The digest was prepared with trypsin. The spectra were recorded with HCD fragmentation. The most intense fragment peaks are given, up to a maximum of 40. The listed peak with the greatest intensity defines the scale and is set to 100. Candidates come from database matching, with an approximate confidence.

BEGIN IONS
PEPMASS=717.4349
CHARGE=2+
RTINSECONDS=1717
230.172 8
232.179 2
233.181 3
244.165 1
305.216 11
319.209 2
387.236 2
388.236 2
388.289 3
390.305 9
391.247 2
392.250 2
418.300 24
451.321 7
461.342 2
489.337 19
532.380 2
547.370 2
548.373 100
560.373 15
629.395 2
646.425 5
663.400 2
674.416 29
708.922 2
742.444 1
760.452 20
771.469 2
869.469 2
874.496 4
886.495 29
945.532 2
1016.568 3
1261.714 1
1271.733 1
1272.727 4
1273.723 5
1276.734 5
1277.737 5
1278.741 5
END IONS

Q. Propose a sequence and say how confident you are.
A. (+304.21)-LAANPDPK(+304.21)
Probability correct: 99%

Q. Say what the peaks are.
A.
| m/z | ion |
|---|---|
| 305.216 | tag ion |
| 390.305 | a_1 |
| 418.300 | b_1 |
| 451.321 | y_1 |
| 461.342 | a_2 |
| 489.337 | b_2 |
| 532.380 | a_3 |
| 548.373 | y_2 |
| 560.373 | b_3 |
| 646.425 | a_4 |
| 663.400 | y_3 |
| 674.416 | b_4 |
| 708.922 | precursor-NH3(2+) |
| 742.444 | y_4-H2O |
| 760.452 | y_4 |
| 771.469 | b_5 |
| 869.469 | b_6-NH3 |
| 874.496 | y_5 |
| 886.495 | b_6 |
| 945.532 | y_6 |
| 1016.568 | y_7 |